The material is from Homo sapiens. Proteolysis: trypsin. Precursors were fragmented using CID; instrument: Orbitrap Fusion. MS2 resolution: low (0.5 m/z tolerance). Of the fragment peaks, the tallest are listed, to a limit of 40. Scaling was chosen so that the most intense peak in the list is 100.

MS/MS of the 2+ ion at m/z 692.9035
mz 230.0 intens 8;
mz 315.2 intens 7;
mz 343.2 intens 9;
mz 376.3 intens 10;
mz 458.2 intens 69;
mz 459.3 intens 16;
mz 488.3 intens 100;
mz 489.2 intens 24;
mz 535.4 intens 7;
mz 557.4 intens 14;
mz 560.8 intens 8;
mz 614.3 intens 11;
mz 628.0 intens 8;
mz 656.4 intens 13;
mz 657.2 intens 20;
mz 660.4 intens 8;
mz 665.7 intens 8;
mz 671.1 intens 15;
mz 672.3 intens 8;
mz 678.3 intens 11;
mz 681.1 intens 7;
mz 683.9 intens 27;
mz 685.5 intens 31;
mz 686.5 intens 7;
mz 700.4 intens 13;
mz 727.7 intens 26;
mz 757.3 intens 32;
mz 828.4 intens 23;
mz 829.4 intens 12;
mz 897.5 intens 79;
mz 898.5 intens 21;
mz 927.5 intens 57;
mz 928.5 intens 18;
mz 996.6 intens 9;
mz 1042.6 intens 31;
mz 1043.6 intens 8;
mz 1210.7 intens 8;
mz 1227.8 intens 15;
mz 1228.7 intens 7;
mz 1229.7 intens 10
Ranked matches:
* [TMT6plex]-LN[Deamidated]VGAPDVTLR (prob. 99%)
Formula: C58[13C]4H106N15[15N]O19 | Monoisotopic mass: 1383.7925 Da | Error: -0.0 ppm | Bond coverage: 8 of 10 | Precursor neutral mass: 1383.792 Da | Residues the ladder does not order: P6-D7, T9-L10
Interpreted peaks: 488.3: y4, 897.5: b7, 458.2: b2, 927.5: y9, 685.5: b5, 1042.6: y10, 683.9: prec-H2O^2, 489.2: y4 isotope, 828.4: y8, 898.5: b7 isotope, 928.5: y9 isotope, 459.3: b2 isotope, 557.4: b3, 700.4: y6, 829.4: y8 isotope, 614.3: b4, 996.6: b8, 343.2: b1, 1043.6: y10 isotope, 1210.7: b10, 686.5: b5 isotope, 315.2: a1